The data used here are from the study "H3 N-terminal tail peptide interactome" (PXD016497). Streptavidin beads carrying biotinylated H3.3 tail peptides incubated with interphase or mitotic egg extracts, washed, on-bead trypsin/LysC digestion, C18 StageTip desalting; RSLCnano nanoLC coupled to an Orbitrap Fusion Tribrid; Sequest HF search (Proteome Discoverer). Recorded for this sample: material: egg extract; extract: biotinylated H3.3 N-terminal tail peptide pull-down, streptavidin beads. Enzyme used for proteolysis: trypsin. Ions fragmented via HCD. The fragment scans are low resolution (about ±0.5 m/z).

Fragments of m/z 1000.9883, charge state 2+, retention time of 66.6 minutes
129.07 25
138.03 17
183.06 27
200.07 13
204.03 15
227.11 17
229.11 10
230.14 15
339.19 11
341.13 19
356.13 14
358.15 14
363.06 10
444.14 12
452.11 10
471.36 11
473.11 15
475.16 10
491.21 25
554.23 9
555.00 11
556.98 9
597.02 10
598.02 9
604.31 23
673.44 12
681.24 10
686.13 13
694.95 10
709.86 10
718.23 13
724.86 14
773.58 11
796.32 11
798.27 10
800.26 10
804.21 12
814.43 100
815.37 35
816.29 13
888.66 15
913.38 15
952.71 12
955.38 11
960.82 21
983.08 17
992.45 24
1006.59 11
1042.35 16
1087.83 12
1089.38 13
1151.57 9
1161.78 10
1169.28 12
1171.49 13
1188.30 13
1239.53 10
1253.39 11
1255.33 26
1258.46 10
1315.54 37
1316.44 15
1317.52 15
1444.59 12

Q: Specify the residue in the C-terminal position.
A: Aspartate, D.

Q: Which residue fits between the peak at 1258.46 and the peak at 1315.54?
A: The gap is 57.08, which matches glycine (G), residue mass 57.02.

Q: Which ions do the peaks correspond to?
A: 363.06 (y_3 +TKD) | 491.21 (y_4 +Q) | 604.31 (y_5 +I) | 814.43 (y_7 +PL) | 913.38 (y_8 +V) | 1042.35 (y_9 +E) | 1171.49 (y_10 +E) | 1258.46 (y_11 +S) | 1315.54 (y_12 +G) | 1444.59 (y_13 +E) | 200.07 (b_2 +AQ) | 444.14 (b_4 +ED) | 556.98 (b_5 +L) | 686.13 (b_6 +E) | 473.11 (y_4-H2O) | 796.32 (y_7-H2O) | 183.06 (b_2-NH3) | 1169.28 (b_11-H2O) | 815.37 (y_7 13C) | 1316.44 (y_12 13C)

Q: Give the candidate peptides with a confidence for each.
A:
- AQEDLEGSEEVPLIQTKD, probability 0.99

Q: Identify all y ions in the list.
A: y3, y4, y5, y7, y8, y9, y10, y11, y12 and y13.

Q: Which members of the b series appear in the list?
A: b2, b4, b5 and b6.

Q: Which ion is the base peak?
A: The peak at m/z 814.43 is the ion y_7, which here means the last 7 residues (PLIQTKD), charge 1+.

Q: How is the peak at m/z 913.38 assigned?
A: m/z 913.38 is y_8: the last 8 residues (VPLIQTKD), charge 1+.